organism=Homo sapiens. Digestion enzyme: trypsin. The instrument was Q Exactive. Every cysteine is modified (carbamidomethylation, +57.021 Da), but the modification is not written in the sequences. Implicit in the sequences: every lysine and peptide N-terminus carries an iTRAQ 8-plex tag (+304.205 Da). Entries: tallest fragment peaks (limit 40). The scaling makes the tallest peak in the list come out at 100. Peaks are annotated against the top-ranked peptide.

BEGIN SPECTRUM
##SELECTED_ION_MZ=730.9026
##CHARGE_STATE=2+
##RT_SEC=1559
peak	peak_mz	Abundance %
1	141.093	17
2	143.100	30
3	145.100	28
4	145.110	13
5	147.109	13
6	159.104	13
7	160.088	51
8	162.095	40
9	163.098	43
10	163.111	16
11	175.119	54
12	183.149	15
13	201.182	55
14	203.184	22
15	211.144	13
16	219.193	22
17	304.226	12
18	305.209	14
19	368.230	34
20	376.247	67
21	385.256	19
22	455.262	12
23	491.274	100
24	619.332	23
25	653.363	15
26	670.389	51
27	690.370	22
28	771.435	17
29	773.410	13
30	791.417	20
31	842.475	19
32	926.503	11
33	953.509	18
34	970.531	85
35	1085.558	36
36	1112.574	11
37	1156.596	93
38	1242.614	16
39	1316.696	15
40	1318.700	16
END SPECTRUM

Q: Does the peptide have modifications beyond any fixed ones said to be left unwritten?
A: No, there is none to report.

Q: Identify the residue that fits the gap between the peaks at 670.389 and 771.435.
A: Peak-to-peak difference 101.046; matches threonine (T), residue mass 101.048.

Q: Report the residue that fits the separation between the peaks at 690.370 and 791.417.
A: Peak-to-peak difference 101.047; matches threonine (T), residue mass 101.048.

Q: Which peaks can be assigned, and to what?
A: y1 175.12; y3 385.26; y6 670.39; y7 771.44; y8 842.48; y9 970.53; y10 1085.56; b1 376.25; b2 491.27; b3 619.33; b4 690.37; b5 791.42; y3-NH3 368.23; y4-NH3 455.26; y6-NH3 653.36; y9-NH3 953.51; b5-H2O 773.41; internal PI-CO 183.15; internal PI 211.14

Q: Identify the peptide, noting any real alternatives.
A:
- ADQATPTSPIR [high, 99%]

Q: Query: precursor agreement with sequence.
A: Against the calculated m/z of 730.9042, the error is -2.1 ppm.

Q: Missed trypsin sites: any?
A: Missed cleavages: none.